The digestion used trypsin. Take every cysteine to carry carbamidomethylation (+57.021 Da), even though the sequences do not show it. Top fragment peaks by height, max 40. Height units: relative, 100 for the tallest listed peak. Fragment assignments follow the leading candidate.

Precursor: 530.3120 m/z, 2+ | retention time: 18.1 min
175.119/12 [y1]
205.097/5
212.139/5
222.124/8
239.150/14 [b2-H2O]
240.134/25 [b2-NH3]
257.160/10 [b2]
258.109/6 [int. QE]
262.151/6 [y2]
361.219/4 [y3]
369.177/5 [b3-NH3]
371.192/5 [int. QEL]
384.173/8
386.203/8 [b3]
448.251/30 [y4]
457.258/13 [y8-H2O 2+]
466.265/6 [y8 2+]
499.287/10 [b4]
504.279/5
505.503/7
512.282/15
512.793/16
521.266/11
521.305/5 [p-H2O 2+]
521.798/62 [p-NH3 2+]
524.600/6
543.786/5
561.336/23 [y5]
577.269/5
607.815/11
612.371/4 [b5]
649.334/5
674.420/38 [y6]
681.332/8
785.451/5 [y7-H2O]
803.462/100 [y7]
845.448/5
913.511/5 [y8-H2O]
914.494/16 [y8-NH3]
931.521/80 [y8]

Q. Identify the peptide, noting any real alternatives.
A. KQELLSVSR (confidence 99%)

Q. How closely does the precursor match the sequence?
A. Since the calculated m/z is 530.3115, the error works out to +1.0 ppm.

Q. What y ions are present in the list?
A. y1, y2, y3, y4, y5, y6, y7 and y8.